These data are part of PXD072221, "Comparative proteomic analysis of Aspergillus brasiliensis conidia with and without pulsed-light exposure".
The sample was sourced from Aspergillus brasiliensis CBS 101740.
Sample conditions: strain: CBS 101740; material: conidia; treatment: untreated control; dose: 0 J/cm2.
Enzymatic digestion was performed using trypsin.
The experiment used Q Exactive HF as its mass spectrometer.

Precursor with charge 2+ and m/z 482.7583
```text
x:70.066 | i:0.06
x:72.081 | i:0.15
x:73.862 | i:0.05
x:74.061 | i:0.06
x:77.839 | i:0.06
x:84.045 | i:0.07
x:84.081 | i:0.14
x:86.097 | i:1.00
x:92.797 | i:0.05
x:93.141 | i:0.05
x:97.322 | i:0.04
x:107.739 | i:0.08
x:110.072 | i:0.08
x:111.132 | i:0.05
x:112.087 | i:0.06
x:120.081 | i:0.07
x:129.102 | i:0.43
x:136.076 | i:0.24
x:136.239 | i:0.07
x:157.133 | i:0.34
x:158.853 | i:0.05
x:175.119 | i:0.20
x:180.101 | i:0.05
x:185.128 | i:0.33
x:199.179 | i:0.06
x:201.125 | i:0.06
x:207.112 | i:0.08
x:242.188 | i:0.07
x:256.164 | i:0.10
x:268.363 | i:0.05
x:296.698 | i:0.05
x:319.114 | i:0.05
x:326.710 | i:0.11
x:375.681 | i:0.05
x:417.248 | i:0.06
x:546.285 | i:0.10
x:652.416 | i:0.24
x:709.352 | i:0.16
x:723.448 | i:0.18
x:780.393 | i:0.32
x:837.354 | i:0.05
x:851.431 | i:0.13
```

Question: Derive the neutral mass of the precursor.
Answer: Mass (neutral) 963.502 Da, computed as (m/z − 1.00728) × 2.

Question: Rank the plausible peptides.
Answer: LAAYELER (0.99)

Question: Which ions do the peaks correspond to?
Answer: immonium L/I at 86.097; a2 at 157.133; b2 at 185.128; y6 at 780.393; immonium Y at 136.076; y1 at 175.119; y5 at 709.352; y7 at 851.431; y4 at 546.285; b3 at 256.164; immonium E-18 at 84.045; y3 at 417.248; immonium R-17 at 112.087

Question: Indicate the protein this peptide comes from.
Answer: J domain-containing protein (ASPBRDRAFT_78409, A0A1L9U7T2), residues 231 to 238.

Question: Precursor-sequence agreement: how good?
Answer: Referenced to the computed m/z of 482.7585, the error is -0.5 ppm.

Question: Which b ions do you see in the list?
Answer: b2 and b3.